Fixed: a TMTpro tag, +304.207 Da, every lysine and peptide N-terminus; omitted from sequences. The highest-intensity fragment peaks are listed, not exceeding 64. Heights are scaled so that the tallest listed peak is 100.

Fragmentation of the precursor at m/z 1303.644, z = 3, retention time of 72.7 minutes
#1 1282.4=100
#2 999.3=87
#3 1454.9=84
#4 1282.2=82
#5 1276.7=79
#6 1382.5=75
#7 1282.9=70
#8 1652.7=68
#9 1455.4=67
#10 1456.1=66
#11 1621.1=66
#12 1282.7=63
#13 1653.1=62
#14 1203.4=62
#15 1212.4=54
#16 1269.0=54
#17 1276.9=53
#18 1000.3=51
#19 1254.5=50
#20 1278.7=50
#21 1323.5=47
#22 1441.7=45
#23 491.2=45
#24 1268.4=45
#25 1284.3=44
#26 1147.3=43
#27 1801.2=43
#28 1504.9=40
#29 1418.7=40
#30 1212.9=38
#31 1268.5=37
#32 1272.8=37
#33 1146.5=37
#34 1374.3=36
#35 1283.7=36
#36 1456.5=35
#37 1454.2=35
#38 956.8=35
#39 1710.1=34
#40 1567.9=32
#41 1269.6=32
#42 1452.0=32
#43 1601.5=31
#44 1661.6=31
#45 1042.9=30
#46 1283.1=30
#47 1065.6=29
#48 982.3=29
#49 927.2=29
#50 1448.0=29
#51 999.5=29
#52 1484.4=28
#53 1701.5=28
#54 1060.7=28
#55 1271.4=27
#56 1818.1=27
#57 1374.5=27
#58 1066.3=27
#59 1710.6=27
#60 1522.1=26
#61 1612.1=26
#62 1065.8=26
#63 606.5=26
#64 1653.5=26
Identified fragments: no ion series assigned
Sequences that fit: no peptide assigned

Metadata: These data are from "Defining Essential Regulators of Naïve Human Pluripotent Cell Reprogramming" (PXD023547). The biological source of the sample is Homo sapiens. Dual cross-linking (DSG, formaldehyde), feeder depletion, nuclear chromatin sonication, anti-PCGF3+5 immunoprecipitation, on-bead trypsin digestion, TMT 16-plex labelling (qPLEX-RIME), Orbitrap Fusion Lumos LC-MS/MS; processed in Proteome Discoverer. The sample: material: pluripotent stem cell chromatin; extract: anti-PCGF3+5 chromatin immunoprecipitation (RIME). Peptides were generated by digestion with trypsin. Fragmentation was carried out by CID, with Orbitrap Fusion Lumos as the instrument. MS2 resolution: low (0.5 m/z tolerance).